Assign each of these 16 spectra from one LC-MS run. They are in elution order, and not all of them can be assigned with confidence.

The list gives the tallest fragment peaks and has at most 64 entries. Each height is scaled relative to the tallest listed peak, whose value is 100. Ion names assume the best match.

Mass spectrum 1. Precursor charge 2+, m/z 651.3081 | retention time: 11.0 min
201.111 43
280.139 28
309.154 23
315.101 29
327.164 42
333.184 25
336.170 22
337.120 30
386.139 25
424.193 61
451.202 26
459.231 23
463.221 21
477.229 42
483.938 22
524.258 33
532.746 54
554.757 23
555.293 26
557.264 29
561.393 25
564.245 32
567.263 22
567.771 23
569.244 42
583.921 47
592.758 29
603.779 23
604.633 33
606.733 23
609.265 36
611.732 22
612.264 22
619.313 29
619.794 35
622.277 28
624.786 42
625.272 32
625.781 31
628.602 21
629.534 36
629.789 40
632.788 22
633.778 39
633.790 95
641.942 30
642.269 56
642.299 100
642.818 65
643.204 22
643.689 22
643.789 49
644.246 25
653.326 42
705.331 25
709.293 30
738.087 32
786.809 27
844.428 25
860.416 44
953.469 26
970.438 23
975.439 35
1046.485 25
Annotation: 309.154: b4-H2O | 327.164: b4 | 333.184: y3 | 567.263: y11++ | 642.299: precursor-H2O++ | 860.416: y8 | 975.439: y9 | 1046.485: y10
Proposed peptides:
#1 PASADLNNADGTR | 80%

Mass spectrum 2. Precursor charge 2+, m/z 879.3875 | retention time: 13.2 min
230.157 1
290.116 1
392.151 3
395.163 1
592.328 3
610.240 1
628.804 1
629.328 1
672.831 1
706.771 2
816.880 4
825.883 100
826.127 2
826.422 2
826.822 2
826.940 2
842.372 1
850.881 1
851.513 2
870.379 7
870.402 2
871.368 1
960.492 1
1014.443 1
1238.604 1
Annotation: 290.116: b3-H2O | 395.163: b4 | 592.328: y6 | 842.372: y15-NH3++ | 850.881: y15++ | 870.379: precursor-H2O++
Proposed peptides:
#1 GSYSC(+57.02)EVTH(+15.99)EGSTVTK | 35%

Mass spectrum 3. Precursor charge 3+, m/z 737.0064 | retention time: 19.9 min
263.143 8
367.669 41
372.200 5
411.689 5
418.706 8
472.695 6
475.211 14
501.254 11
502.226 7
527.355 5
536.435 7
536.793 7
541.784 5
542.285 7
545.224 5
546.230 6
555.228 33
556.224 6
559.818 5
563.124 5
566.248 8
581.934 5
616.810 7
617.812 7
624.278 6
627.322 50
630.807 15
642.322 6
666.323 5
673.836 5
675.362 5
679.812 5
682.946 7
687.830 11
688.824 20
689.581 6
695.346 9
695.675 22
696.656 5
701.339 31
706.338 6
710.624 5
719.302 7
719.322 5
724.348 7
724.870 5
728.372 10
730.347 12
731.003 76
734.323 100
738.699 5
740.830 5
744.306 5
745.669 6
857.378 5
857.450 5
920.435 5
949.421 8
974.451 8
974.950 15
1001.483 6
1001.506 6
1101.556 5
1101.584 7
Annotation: 263.143: b2 | 367.669: y6++ | 475.211: y8++ | 501.254: b10++ | 541.784: b11-H2O++ | 542.285: b11-H2O++ iso1 | 546.230: y9-H2O++ | 555.228: y9++ | 630.807: b12++ | 687.830: b13++ | 731.003: precursor-H2O+++ | 734.323: y6 | 857.450: b8 | 949.421: y8 | 1001.506: b10
Proposed peptides:
#1 YVVVSHTAGSVC(+57.02)NTP(+15.99)ASC(+57.02)QR | 35%

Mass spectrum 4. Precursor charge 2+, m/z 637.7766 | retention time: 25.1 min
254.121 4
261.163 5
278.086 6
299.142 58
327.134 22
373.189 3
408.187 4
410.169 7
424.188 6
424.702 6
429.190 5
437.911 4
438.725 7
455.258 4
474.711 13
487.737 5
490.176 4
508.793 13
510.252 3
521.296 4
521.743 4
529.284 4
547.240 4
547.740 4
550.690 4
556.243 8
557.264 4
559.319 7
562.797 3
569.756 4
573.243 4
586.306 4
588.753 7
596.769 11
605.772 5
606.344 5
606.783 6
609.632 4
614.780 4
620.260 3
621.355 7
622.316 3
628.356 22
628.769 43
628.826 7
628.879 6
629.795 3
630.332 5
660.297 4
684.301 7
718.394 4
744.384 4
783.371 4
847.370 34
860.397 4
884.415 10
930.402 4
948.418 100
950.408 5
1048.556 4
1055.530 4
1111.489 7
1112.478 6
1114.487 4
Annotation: 299.142: a2 | 327.134: b2 | 410.169: b3-H2O | 424.188: y3 | 474.711: y7++ | 547.240: y8-H2O++ | 547.740: y8-NH3++ | 556.243: y8++ | 573.243: b4-H2O | 628.769: precursor-H2O++ | 684.301: y5 | 783.371: y6-CH4SO | 847.370: y6 | 884.415: y7-CH4SO | 930.402: y7-H2O | 948.418: y7 | 1111.489: y8
Proposed peptides:
#1 YYTYM(+15.99)IM(+31.99)NK | 90%
Modified residues: oxidation on M5 and dioxidation on M7
Elemental formula: C57H83N11O18S2
Calculated mass: 1273.5359 Da
Order not shown by the fragments: M5-I6, M7-K9

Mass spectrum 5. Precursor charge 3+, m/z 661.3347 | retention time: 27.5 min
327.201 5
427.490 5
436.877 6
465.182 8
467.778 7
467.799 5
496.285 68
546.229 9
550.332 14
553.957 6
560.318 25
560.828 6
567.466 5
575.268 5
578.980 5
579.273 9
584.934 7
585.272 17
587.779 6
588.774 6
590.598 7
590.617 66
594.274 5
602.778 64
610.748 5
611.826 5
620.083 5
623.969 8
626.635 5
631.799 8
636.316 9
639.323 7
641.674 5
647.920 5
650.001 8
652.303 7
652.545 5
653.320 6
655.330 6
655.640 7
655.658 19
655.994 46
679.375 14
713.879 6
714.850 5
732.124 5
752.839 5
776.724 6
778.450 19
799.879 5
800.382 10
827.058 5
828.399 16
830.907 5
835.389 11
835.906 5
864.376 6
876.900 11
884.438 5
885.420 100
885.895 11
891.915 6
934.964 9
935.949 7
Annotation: 327.201: b3 | 467.778: y7++ | 496.285: y8++ | 550.332: y4 | 560.318: y9++ | 590.617: y15+++ | 594.274: b11-NH3++ | 602.778: b11++ | 652.303: b12++ | 655.330: precursor-H2O+++ | 655.658: precursor-NH3+++ | 679.375: y5 | 713.879: y11++ | 778.450: y6 | 799.879: y13++ | 800.382: y13++ iso1 | 828.399: y14++ | 876.900: y15-NH3++ | 885.420: y15++ | 934.964: y16++
Proposed peptides:
#1 LVNGGDRC(+47.98)QGRVEVLYR | 75%

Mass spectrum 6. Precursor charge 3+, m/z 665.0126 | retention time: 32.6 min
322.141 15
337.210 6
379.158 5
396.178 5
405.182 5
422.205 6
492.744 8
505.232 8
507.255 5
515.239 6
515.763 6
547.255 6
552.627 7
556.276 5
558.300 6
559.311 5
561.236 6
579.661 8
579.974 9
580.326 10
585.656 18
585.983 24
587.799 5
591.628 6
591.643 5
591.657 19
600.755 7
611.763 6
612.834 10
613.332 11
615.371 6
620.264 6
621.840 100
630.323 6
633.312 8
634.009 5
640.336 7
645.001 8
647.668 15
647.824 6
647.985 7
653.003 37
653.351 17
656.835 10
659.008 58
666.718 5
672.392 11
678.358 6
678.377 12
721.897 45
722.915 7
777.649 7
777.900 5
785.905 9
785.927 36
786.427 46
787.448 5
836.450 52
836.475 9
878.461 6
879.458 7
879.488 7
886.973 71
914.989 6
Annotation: 322.141: b3 | 405.182: b4-H2O | 587.799: b11-H2O++ | 612.834: y11-H2O++ | 613.332: y11-NH3++ | 620.264: b6-H2O | 621.840: y11++ | 659.008: precursor-H2O+++ | 678.377: y12++ | 721.897: y13++ | 785.927: y14++ | 786.427: y14++ iso1 | 836.450: y15++ | 878.461: y16-NH3++ | 886.973: y16++
Proposed peptides:
#1 GYTTQSIPDKTELNQVAK | 90%
Modified residues: none
Elemental formula: C86H141N23O31
Calculated mass: 1992.0164 Da
Order not shown by the fragments: G1-Y2, P8-K18

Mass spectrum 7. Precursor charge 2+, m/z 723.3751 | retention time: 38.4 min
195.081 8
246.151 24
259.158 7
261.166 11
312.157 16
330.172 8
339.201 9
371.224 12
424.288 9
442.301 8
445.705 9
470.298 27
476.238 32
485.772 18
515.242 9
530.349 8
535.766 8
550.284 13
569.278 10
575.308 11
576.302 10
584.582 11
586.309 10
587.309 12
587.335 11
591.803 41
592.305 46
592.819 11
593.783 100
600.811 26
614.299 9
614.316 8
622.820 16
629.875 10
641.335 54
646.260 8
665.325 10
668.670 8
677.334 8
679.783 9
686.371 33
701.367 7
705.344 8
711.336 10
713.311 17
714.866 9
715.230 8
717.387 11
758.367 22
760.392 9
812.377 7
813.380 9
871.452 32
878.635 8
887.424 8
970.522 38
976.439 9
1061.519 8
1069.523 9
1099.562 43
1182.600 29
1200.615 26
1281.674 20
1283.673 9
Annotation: 330.172: y3-NH3 | 339.201: b4-H2O | 442.301: a5 | 470.298: b5 | 476.238: y4 | 575.308: y5 | 686.371: b7 | 714.866: precursor-NH3++ | 760.392: y7 | 871.452: b9 | 970.522: b10 | 1099.562: b11 | 1182.600: b12-H2O | 1200.615: b12 | 1281.674: b13-H2O
Proposed peptides:
#1 IVSGISEGQVETVQ | 90%
Modified residues: none
Elemental formula: C61H104N16O24
Calculated mass: 1444.7409 Da
Order not shown by the fragments: I1-I5, S6-E7, G8-Q9, V13-Q14

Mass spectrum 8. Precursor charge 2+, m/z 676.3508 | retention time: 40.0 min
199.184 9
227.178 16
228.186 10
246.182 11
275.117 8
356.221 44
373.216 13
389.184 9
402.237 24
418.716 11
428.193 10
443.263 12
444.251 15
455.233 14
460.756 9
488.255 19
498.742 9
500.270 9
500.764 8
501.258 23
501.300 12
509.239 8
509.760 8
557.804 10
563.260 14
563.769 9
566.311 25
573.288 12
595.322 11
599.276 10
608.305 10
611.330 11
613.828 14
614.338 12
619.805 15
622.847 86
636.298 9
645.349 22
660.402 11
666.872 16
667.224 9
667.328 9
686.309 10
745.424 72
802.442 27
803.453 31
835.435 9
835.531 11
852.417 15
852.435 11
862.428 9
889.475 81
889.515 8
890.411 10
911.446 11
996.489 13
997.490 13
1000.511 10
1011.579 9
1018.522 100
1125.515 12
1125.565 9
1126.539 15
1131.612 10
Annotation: none
Proposed peptides: unknown

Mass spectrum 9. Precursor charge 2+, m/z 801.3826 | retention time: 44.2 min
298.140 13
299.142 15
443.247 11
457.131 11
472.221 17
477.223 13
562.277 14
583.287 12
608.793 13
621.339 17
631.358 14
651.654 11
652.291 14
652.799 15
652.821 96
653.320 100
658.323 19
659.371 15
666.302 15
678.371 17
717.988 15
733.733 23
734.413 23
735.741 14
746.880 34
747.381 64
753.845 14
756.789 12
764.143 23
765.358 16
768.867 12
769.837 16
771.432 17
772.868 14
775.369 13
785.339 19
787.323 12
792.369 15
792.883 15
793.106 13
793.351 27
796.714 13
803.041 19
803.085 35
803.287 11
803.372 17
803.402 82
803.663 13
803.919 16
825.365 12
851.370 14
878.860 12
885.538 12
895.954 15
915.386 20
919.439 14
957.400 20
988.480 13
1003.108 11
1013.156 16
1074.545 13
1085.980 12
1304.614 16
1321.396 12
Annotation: none
Proposed peptides: unidentified

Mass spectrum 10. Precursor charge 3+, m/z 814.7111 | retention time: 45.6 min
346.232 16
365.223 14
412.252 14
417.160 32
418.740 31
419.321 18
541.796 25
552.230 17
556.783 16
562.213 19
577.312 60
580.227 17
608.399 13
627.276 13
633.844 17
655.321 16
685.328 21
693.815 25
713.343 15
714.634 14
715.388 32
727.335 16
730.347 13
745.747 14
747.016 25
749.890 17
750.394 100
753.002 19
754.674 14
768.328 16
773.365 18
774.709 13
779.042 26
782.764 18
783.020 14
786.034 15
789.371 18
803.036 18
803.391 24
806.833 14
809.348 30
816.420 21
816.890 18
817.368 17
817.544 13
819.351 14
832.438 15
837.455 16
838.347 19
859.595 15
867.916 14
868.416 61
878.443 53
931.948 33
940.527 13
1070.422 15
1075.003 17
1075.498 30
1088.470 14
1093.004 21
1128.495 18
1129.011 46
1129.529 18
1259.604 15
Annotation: 417.160: b4 | 418.740: y8++ | 552.230: a5 | 562.213: b5-H2O | 580.227: b5 | 803.391: y14++ | 867.916: y15++ | 931.948: y16++ | 1128.495: y19++
Proposed peptides:
#1 SVDDYQEC(+57.02)YLAM(+31.99)VPSHAVVAR | 40%

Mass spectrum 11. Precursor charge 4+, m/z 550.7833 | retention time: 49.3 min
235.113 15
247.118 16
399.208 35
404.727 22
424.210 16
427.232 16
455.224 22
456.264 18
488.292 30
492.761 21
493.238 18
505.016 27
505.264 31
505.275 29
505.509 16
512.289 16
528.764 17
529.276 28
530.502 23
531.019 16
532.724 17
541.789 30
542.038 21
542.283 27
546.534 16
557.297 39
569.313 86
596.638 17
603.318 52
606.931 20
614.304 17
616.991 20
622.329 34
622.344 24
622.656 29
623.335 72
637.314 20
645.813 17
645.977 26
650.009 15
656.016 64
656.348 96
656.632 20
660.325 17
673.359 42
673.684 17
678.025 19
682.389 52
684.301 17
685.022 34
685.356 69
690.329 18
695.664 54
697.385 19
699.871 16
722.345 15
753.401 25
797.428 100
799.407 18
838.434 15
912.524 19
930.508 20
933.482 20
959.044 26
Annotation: 399.208: y3 | 512.289: y4 | 546.534: precursor-NH3++++ | 569.313: y5 | 603.318: y16+++ | 622.329: y17+++ | 637.314: b12-NH3++ | 645.813: b12++ | 656.016: y18+++ | 656.348: y18+++ iso1 | 682.389: y6 | 685.022: y19+++ | 685.356: y19+++ iso1 | 697.385: y12++ | 797.428: y7
Proposed peptides:
#1 FSTGGSNRPAIW(+15.99)IDLGIHSR | 50%
#2 FSTGGSNRP(+15.99)AIWIDLGIHSR | 20%
Same sequence; the site is what is uncertain.

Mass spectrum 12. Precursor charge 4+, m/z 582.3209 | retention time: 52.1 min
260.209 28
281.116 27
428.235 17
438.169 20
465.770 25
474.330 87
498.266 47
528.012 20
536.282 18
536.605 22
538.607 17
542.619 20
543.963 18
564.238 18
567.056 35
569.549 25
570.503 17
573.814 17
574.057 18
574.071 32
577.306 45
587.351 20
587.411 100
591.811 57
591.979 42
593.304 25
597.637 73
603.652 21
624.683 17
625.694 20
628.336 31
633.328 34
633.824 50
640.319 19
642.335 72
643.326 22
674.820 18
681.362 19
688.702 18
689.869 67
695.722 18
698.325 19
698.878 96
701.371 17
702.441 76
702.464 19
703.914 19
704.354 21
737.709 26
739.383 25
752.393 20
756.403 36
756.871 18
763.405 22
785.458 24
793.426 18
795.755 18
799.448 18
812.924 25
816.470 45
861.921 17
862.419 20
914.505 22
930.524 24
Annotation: 465.770: y8++ | 474.330: y4 | 577.306: b5 | 587.411: y5 | 591.811: b10++ | 633.328: b11-H2O++ | 633.824: b11-NH3++ | 642.335: b11++ | 689.869: b12-H2O++ | 698.878: b12++ | 702.441: y6 | 799.448: y7-NH3 | 812.924: b14++ | 816.470: y7 | 861.921: b15-NH3++ | 862.419: b15-NH3++ iso1 | 930.524: y8
Proposed peptides:
#1 VFKN(+0.98)SKYNSLTINNDITLLK | 50%
#2 VFKNSKYN(+0.98)SLTINNDITLLK | 30%
Same sequence; the site is what is uncertain.

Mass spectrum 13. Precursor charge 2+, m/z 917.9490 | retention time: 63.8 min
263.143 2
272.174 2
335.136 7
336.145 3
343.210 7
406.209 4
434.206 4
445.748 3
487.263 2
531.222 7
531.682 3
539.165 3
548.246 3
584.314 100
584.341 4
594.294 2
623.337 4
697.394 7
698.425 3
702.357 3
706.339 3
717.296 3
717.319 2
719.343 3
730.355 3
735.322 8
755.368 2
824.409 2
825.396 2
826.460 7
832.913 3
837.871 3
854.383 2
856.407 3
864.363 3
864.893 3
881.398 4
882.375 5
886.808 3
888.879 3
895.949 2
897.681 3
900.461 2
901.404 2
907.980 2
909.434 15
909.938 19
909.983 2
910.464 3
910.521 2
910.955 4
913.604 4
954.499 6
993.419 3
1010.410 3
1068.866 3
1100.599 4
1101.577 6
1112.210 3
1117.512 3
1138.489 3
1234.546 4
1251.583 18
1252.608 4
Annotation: 272.174: y2 | 335.136: b3 | 343.210: y3 | 406.209: a4 | 434.206: b4 | 487.263: y5 | 531.222: b5-NH3 | 548.246: b5 | 584.314: y6 | 697.394: y7 | 717.296: b6-NH3 | 864.363: b7-NH3 | 881.398: b7 | 909.434: precursor-NH3++ | 909.938: precursor-NH3++ iso1 | 954.499: y9 | 993.419: b8-NH3 | 1101.577: y10 | 1138.489: b9 | 1234.546: b10-NH3 | 1251.583: b10
Proposed peptides:
#1 GNYVNWFQ(+0.98)QIPGSAPR | 80%
#2 GNYVNWFQQ(+0.98)IPGSAPR | 15%
Same sequence; the site is what is uncertain.

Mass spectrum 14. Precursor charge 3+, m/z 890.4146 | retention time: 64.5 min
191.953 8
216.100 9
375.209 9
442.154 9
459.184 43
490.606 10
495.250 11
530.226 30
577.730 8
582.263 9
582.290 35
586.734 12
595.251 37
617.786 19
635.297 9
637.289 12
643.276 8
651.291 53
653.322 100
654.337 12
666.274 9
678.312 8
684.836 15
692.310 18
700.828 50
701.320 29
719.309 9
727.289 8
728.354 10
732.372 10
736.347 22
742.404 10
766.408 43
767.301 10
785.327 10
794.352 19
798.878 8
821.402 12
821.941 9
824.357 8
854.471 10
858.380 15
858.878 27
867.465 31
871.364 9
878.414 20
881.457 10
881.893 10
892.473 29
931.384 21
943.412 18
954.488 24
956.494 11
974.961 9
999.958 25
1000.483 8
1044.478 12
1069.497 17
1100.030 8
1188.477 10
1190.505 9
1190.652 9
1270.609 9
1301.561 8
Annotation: 216.100: b2 | 442.154: b4-NH3 | 459.184: b4 | 495.250: y4 | 582.290: y5 | 635.297: y12++ | 653.322: y6 | 684.836: y13++ | 732.372: y14-H2O++ | 766.408: y7 | 767.301: b7-NH3 | 867.465: y8 | 931.384: b8 | 954.488: y9 | 1000.483: y18++ | 1188.477: b10 | 1301.561: b11
Proposed peptides:
#1 TNENPNNFQEIVADESTIASSNFK | 99%
Modified residues: none
Elemental formula: C113H173N31O44
Calculated mass: 2668.2253 Da
Order not shown by the fragments: T1-N2, E3-N4, P5-N6, N7-F8, Q9-E10, A13-E15, S21-K24

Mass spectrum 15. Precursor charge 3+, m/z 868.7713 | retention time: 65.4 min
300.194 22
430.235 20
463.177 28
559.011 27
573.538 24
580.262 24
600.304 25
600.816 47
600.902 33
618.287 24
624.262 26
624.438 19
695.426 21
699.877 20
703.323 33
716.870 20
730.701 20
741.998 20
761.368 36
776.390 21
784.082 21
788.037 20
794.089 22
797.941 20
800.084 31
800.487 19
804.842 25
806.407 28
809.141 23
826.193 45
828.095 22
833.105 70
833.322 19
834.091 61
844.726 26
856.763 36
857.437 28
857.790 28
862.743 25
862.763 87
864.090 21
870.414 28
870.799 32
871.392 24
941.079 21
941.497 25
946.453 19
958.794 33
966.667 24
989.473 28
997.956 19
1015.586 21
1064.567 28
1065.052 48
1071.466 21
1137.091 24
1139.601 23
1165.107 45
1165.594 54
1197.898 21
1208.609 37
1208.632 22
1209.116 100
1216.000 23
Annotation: none
Proposed peptides: no reliable match

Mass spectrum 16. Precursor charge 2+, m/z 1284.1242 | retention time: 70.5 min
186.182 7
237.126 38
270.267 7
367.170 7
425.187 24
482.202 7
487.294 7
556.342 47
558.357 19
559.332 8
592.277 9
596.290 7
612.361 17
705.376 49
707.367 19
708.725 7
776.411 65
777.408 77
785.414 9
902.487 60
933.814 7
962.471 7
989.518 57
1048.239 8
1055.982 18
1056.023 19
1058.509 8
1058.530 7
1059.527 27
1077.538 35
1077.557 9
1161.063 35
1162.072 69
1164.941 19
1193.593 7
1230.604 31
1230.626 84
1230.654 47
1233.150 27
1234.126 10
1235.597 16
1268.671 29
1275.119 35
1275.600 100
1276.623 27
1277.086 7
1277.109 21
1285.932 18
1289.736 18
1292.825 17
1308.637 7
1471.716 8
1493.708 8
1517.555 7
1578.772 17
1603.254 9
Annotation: none
Proposed peptides: unassigned

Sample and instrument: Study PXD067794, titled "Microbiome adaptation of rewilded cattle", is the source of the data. Sample origin: Bos taurus. Conditions of this sample: material: feces; setting: rewilded free-ranging herd, forest and coastal foraging; extract: microbial cell protein, in-gel tryptic digest. The peptides result from digestion with trypsin. The instrument used was timsTOF Pro.